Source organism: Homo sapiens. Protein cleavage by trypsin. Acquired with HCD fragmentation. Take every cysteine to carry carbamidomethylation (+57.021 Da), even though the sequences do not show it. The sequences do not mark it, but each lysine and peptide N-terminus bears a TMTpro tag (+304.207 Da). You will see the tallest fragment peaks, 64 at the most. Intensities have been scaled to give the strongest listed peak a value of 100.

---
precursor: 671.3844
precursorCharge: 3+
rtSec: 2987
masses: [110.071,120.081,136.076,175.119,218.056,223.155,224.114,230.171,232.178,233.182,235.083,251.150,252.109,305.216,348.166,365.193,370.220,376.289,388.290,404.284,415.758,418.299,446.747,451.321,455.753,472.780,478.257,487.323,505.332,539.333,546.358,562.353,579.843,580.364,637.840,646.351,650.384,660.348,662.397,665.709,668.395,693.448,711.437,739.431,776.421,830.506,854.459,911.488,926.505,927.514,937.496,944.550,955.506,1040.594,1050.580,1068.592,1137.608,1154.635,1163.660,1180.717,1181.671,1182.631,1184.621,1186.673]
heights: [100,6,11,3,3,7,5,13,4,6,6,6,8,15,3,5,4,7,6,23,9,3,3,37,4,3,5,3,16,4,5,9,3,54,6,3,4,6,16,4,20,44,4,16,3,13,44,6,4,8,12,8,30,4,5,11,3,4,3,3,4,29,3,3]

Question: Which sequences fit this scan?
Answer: VTYADTLNHLEK, 99%

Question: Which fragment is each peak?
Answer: 110.071 = H immonium, 136.076 = Y immonium, 223.155 = int HL-CO, 224.114 = int NH-CO, 251.150 = int HL, 252.109 = int NH, 305.216 = intact tag, 365.193 = int LNH, 376.289 = a1, 404.284 = b1, 415.758 = y4^2+, 451.321 = y1, 472.780 = y5^2+, 487.323 = b2-H2O, 505.332 = b2, 562.353 = y2-H2O, 579.843 = y7^2+, 580.364 = y2, 650.384 = b3-H2O, 660.348 = b9^2+, 665.709 = precursor-NH3^3+, 668.395 = b3, 693.448 = y3, 711.437 = a4, 739.431 = b4, 830.506 = y4, 854.459 = b5, 927.514 = a6, 937.496 = b6-H2O, 944.550 = y5, 955.506 = b6, 1040.594 = a7, 1050.580 = b7-H2O, 1068.592 = b7, 1154.635 = a8, 1182.631 = b8

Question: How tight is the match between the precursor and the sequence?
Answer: Theoretical m/z 671.3818; mass error +3.9 ppm.